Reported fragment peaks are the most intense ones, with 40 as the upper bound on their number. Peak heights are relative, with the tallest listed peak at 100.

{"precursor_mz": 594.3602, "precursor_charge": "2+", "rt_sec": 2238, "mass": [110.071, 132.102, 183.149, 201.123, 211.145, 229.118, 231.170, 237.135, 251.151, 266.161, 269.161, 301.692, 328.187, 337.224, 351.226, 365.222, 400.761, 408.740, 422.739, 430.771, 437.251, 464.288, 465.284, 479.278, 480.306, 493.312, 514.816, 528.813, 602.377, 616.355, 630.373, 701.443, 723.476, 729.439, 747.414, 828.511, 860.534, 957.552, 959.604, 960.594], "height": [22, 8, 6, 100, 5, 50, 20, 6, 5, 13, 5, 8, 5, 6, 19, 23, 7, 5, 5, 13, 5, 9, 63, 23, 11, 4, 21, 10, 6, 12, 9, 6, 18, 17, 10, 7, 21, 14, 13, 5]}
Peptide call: DIVHKPGPIVL (very high)
Precursor mass error: -1.3 ppm; Bond coverage: 7 of 10; From protein: Segment polarity protein dishevelled homolog DVL-2 (DVL2, O14641); Residues: 339-349; Cleavage: one end was not made by the enzyme; Residues the ladder does not order: D1-I2, K5-G7
Identified fragments: a2 = 201.123, b2 = 229.118, b9(2+) = 479.278, imm H = 110.071, y8 = 860.534, y2 = 231.170, y7 = 723.476, b9 = 957.552, y8(2+) = 430.771, internal HK = 266.161, y9 = 959.604, y9(2+) = 480.306, b10(2+) = 528.813, b7 = 747.414, internal PGPIV = 464.288, y1 = 132.102, internal VH = 237.135, internal PI-CO = 183.149, internal PI = 211.145, b8(2+) = 422.739, b3 = 328.187

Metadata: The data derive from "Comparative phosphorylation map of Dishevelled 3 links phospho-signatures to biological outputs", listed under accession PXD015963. Sampled organism(s): Homo sapiens. The sample: strain: HEK293T; material: cells, anti-FLAG immunoprecipitate (DVL3 gel band); genotype: FLAG-DVL3 overexpression; treatment: PLK1 co-expression; extract: unenriched digest. Enzymatic digestion was performed using trypsin. Instrument = LTQ Orbitrap Elite; fragmentation = HCD.